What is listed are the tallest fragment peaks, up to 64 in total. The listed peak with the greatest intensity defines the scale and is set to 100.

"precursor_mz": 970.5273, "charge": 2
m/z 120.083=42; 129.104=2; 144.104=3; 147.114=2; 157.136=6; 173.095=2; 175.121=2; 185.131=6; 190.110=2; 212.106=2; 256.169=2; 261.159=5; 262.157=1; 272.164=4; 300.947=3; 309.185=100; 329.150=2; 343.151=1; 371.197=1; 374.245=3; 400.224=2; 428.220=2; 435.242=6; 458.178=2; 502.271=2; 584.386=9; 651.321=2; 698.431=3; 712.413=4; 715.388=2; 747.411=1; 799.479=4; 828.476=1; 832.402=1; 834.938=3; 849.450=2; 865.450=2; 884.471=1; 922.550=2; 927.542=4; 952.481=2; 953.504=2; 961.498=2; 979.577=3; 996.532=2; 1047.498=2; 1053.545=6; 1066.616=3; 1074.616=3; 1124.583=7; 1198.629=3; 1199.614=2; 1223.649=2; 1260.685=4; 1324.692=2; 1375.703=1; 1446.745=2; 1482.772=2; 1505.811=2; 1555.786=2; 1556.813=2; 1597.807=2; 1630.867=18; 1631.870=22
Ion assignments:
ion	m/z
y1	175.121
y3	435.242
y5	651.321
y7	865.450
y10	1198.629
y14	1555.786
y16(2+)	884.471
b2	173.095
b3	272.164
b9(2+)	400.224
b15	1505.811
b16(2+)	834.938
y8-NH3	961.498
y9-NH3	1124.583
Assignment: TAVLGGDKGYITITDYPR
Probability: 90%
Other candidates: none
Modifications: none; Elemental formula: C87H138N22O28; Precursor error: +18.0 ppm; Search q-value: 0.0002

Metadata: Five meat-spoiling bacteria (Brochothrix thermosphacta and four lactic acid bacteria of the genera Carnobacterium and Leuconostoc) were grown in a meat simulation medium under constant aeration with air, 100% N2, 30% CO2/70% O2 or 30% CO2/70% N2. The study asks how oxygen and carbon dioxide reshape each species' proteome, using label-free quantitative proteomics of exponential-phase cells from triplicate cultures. Experimental condition: material: bacterial cells; medium: meat simulation medium; time: exponential growth phase. enzyme=trypsin. Peptides were fragmented with HCD and the spectra were recorded on Q Exactive HF-X.